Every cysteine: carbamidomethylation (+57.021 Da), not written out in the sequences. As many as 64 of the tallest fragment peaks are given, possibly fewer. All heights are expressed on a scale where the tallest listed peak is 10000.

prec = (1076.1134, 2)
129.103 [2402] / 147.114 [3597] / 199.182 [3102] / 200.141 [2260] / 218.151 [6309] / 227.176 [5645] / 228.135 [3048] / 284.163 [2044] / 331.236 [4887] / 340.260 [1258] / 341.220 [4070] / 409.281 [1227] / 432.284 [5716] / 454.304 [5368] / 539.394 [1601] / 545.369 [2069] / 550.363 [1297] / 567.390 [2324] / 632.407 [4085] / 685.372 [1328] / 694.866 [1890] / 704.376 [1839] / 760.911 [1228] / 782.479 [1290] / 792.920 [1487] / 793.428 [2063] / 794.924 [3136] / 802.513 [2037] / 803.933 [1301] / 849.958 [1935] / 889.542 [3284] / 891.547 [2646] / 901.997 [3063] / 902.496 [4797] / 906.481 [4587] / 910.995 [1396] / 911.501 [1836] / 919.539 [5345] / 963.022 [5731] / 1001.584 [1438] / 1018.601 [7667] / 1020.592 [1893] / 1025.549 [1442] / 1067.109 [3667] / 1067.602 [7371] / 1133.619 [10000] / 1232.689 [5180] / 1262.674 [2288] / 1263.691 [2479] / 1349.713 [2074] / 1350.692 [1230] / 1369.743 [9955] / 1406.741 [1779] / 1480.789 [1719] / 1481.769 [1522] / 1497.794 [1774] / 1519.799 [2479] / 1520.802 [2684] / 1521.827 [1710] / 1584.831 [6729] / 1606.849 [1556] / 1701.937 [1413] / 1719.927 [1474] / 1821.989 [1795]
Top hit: LLLNLSQHVDESGLSLTLAK (confidence 0.99)
Modified residues: none; Elemental formula: C95H163N25O31; Calculated mass: 2150.1947 Da; Precursor error: +8.2 ppm; Matched intensity: 85%; Source protein: HAUS augmin-like complex subunit 4 (HAUS4, Q9H6D7); Order taken from the database: D10-E11
Assignments:
129.10	y1-H2O
147.11	y1
199.18	a2
200.14	y2-H2O
218.15	y2
227.18	b2
228.14	int. LN
331.24	y3
340.26	b3
341.22	int. LLN
432.28	y4
454.30	b4
539.39	a5
545.37	y5
550.36	b5-NH3
567.39	b5
632.41	y6
685.37	y13++
694.87	b13-H2O++
782.48	b7
792.92	y15++
793.43	y15++ isotope
794.92	b15-H2O++
802.51	y8
803.93	b15++
889.54	y9
891.55	a8
902.00	b17-H2O++
902.50	b17-H2O++ isotope
906.48	y17++
911.00	b17++
911.50	b17++ isotope
919.54	b8
963.02	y18++
1001.58	b9-NH3
1018.60	b9
1067.11	precursor-H2O++
1067.60	precursor-NH3++
1232.69	y12
1262.67	b11
1349.71	b12
1369.74	y13
1406.74	b13
1480.79	y14-NH3
1497.79	y14
1519.80	b14
1520.80	b14 isotope
1584.83	y15
1606.85	b15
1701.94	b16-H2O
1719.93	b16

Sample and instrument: The sample was prepared from Homo sapiens. Cleaved with trypsin. Fragmentation | HCD.